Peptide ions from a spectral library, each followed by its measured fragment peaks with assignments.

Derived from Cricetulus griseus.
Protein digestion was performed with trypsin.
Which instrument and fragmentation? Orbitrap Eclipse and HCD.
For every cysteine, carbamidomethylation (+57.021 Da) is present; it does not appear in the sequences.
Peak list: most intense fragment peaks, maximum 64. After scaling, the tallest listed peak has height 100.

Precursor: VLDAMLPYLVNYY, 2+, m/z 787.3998
[
374.21, 100 LPY internal
250.12, 81
530.26, 60 b5
185.16, 59 a2
431.20, 55 LDAM internal
345.14, 53 y2
473.27, 48 PYLV internal
261.12, 47
903.45, 45 b8
399.22, 41 b4
213.16, 40 b2
931.46, 40 y7
643.35, 39 b6
750.39, 38
587.32, 36 PYLVN internal
278.11, 31
328.19, 29 b3
182.08, 28 y1
300.16, 28 LDA internal
318.11, 28 DAM internal
214.12, 24
544.28, 22
445.28, 22
233.13, 22
1016.56, 21 b9
159.09, 21
454.27, 20
914.43, 20 y7-NH3
417.18, 20
542.30, 19
570.30, 16
165.05, 14
316.17, 14 AML internal
377.18, 12 VNY internal
722.38, 12 b7-H2O
733.35, 12
201.12, 11
413.24, 11
512.31, 11
233.09, 11
187.07, 11
467.29, 10
203.08, 10
327.20, 10 LVN internal
700.40, 10
968.94, 10
1033.00, 9
861.43, 9
502.27, 9 a5
863.46, 9
804.40, 9
251.17, 9
185.13, 9
245.13, 9
268.17, 8
157.13, 8
332.16, 8
217.13, 8
186.99, 8
175.12, 7
425.14, 7
]
Confidence in the match: 0.99

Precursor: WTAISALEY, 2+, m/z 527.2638
[
182.08, 100 y1
165.05, 57
293.11, 55 y2-H2O
136.08, 55 imm. Y
247.11, 20
341.16, 17 b3-H2O
630.33, 15 b6
120.08, 15
612.32, 14 b6-H2O
243.14, 13 LE internal
159.09, 12 imm. W
426.24, 12
499.23, 12
444.25, 11
143.12, 11
288.13, 9 b2
272.16, 9 AIS internal
481.22, 9
359.17, 9 b3
517.24, 8
428.19, 8
215.14, 7 LE-CO internal
311.12, 6 y2
270.12, 6 b2-H2O
171.11, 6
313.15, 6
325.19, 6
408.22, 6
181.10, 6
541.27, 5 b5-H2O
123.04, 5
602.33, 5 a6
472.25, 5
743.42, 5
595.29, 5
539.32, 5
741.36, 5
157.13, 5
343.20, 4 AISA internal
586.31, 4
119.05, 4
293.15, 4
260.14, 4 a2
401.20, 4 SALE internal
173.13, 4 IS-CO internal
557.33, 4
362.17, 4
201.12, 3 IS internal
455.24, 3
854.43, 3 b8-H2O
410.19, 3
173.09, 3 TA internal
324.02, 3
318.18, 3
]
Confidence in the match: 0.99

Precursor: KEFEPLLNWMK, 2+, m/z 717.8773
[
233.16, 100
901.49, 59 y7
227.10, 43
1177.60, 41 y9
1095.55, 37
604.83, 31
980.54, 27
778.39, 27
173.13, 27
795.41, 26
201.12, 26
455.21, 24
240.13, 24 b2-H2O
159.09, 23 imm. W
1306.65, 23 y10
834.95, 23
969.98, 22
199.18, 22
709.37, 21 parent-NH3++
473.28, 21
1178.62, 20
708.87, 20 parent-H2O++
175.12, 20
261.16, 20
1208.63, 20
842.48, 20
834.43, 19
836.90, 19
227.18, 19
1075.51, 19
362.20, 18
578.28, 17 y4
971.51, 17 b8
682.34, 17
963.02, 17
1206.60, 16
199.11, 16
213.09, 16
588.37, 15
441.20, 15
969.46, 14
836.42, 14
660.34, 13
703.40, 13
945.51, 13
205.10, 13
696.35, 12
1031.53, 12
1076.57, 12
756.37, 12
1030.53, 12 y8
183.11, 12
229.12, 12
298.21, 12
1001.47, 12
669.84, 12
962.51, 12
360.20, 12
884.43, 11
256.17, 11
389.22, 11
1130.45, 11
691.35, 11 y5
405.21, 11 b3
]
Confidence in the match: 0.99

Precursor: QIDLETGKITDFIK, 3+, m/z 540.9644
[
534.96, 100 parent-H2O+++
197.13, 98
690.37, 80 y12++
724.40, 52
736.42, 44 y6
567.31, 44 y10-H2O++
201.12, 43 ID-CO internal
576.32, 40 y10++
611.31, 39
623.34, 38 y5
214.15, 35 a2
693.39, 35
511.79, 34 y9++
622.36, 31
156.08, 28
199.18, 28
452.25, 26 b4-H2O
243.11, 26
808.42, 23
921.54, 23 y8
217.08, 22 TD internal
697.78, 21
581.29, 21 b5-H2O
500.25, 21
186.12, 21 GK internal
909.47, 20
242.15, 20 b2
532.76, 19
407.26, 19 y3
551.32, 19
632.86, 19 y11++
175.12, 18
229.12, 18 ID internal
329.15, 17
554.31, 17
1022.58, 17 y9
260.20, 17 y2
196.14, 16
225.12, 16 b2-NH3
340.15, 16 b3-NH3
934.54, 15
598.81, 15 b11-H2O++
484.23, 15
739.36, 15 b7-H2O
906.53, 15
855.40, 14
470.34, 14
681.87, 14 y12-NH3++
364.15, 13 TDF internal
173.13, 13
528.96, 13
224.14, 12 b2-H2O
681.37, 12 y12-H2O++
357.25, 12
171.11, 12
253.16, 12
233.17, 12
522.29, 11 y4
1151.62, 11 y10
910.45, 11
468.22, 11
838.38, 11
481.77, 11
288.12, 11 ETG internal
]
Confidence in the match: 0.99

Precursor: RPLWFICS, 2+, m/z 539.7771
[
700.39, 100 b5
813.48, 94 b6
266.08, 88 y2
785.48, 76 a6
133.04, 72 imm. C(cam)
120.08, 35 imm. F
553.32, 27 b4
672.39, 22 a5
248.07, 21 y2-H2O
249.05, 18
129.10, 17
157.06, 14
336.70, 12
780.39, 10
973.51, 9 b7
185.16, 8
116.02, 8
233.16, 7
204.03, 7
136.08, 6
183.15, 6
768.46, 6
274.12, 6 IC internal
700.53, 6
130.06, 6
367.24, 6 b3
525.33, 6 a4
328.19, 6
173.13, 5
141.10, 5
159.09, 5 imm. W
187.09, 5
945.51, 4 a7
131.12, 4
254.16, 4 b2
882.49, 4
357.18, 4
350.70, 4 b5++
946.49, 4
244.17, 4
132.10, 4
815.46, 4
147.11, 4
129.29, 4
175.12, 4
796.46, 4
697.90, 4
199.18, 4
201.12, 4
699.41, 3
266.12, 3
769.45, 3
232.02, 3
]
Confidence in the match: 0.99